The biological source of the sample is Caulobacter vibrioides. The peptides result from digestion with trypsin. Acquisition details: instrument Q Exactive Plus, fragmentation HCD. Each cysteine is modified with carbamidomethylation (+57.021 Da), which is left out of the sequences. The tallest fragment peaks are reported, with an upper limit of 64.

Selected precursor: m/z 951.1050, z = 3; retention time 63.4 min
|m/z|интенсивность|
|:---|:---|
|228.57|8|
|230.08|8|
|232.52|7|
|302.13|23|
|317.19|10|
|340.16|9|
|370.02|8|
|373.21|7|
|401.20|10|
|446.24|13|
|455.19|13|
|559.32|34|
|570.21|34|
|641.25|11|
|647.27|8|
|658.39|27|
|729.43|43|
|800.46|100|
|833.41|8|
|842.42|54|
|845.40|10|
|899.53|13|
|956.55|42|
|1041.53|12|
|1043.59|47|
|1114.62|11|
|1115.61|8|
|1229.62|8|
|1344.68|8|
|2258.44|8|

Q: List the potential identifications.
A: VSDVMDFTSDAPGANDDASGVAAVIEAAR
Confidence: high

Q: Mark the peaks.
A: int(ND) 230.08, b(3)+ 302.13, y(3)+ 317.19, int(PGAN) 340.16, a(4)+ 373.21, b(4)+ 401.20, y(4)+ 446.24, int(PGAND) 455.19, y(5)+ 559.32, int(PGANDD) 570.21, b(6)+ 647.27, y(6)+ 658.39, y(7)+ 729.43, y(8)+ 800.46, y(18)-H2O++ 833.41, y(18)++ 842.42, y(9)+ 899.53, y(10)+ 956.55, y(11)+ 1043.59, y(12)+ 1114.62, y(14)+ 1344.68

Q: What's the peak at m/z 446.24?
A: Peak m/z 446.24 -> y(4)+: the last 4 residues (EAAR), charge 1+.

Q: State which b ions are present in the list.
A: b3, b4 and b6.

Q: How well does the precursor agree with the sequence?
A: Referenced to the computed m/z of 951.1065, the error is -1.6 ppm.

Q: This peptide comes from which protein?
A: M28 Zn-Peptidase (CCNA_00933, A0A0H3C4Z2), residues 145 to 173.